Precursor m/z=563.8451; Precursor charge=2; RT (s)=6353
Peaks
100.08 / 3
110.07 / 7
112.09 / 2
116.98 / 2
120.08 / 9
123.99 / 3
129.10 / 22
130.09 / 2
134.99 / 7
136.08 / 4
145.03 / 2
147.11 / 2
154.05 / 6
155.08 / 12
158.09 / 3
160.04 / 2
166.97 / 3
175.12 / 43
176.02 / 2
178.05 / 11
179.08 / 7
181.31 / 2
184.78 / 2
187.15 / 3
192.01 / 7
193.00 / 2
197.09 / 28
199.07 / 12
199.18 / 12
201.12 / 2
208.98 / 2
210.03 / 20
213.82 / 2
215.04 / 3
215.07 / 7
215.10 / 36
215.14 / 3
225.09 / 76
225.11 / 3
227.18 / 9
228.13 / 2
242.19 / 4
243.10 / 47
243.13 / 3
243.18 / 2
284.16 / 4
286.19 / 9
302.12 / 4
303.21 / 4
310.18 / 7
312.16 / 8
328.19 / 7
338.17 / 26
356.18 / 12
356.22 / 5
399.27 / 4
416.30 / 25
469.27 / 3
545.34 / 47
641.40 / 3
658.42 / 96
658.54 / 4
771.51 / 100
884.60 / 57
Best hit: (+26)-DTLLLELKR
Reliability: 0.85
Mods: an acetaldehyde adduct on the N-terminus; Theoretical neutral mass: 1125.6758 Da; Error: -0.1 ppm; Explained intensity: 73%; Bond coverage: 7 of 8; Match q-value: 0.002; Precursor neutral mass: 1125.676 Da
Peaks accounted for: y6 771.51, y5 658.42, b2-H2O 225.09, y7 884.60, y4 545.34, b2 243.10, y1 175.12, a2 215.10, b3-H2O 338.17, y3 416.30, b3 356.18, int(LL-CO) 199.18, int(LL) 227.18, y2-NH3 286.19, a3 328.19, y2 303.21, int(LK) 242.19, y3-NH3 399.27, int(TL-CO) 187.15, y1-NH3 158.09, y5-NH3 641.40, b4 469.27, int(TL) 215.14, immonium R-NH3 112.09

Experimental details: The sample was digested using trypsin. MS used: Q Exactive HF.